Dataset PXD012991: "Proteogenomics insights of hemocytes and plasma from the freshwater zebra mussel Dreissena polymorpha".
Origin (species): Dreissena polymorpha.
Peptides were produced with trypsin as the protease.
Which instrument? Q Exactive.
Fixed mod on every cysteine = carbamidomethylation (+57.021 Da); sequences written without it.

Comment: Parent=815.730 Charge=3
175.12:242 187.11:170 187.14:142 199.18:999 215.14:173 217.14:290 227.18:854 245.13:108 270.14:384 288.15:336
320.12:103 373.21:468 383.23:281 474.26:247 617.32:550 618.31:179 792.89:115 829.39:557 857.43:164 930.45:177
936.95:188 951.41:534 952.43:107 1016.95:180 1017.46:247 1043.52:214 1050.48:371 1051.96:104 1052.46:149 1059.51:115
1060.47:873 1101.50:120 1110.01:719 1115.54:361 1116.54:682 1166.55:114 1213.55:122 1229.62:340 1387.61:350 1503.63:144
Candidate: LLVSCCQANRAELTPDQWQR, 0.99
PTMs: only the fixed ones
Molecular formula: C102H165N33O33S2
Theoretical neutral mass: 2444.1689 Da
Intensity explained: 55%
Bonds covered: 13 of 19
Neutral mass: 2444.168 Da
Fragment matches:
175.12 y1
245.13 y3^2
617.32 y4
829.39 y6
930.45 y7
1043.52 y8
792.89 y13^2
936.95 y15^2
1016.95 y16^2
1060.47 y17^2
1110.01 y18^2
1166.55 y19^2
227.18 b2
857.43 b15^2
1051.96 y17-NH3^2
1101.50 y18-NH3^2
199.18 a2
187.11 internal VS
187.14 internal LT-CO
215.14 internal LT
1052.46 y17-NH3^2 M+1
Further peaks fit a co-eluting peptide: MISSYVGENAEFER/2 at m/z 816.37, with y8 951.41, y9 1050.48, y10 1213.55, y12 1387.61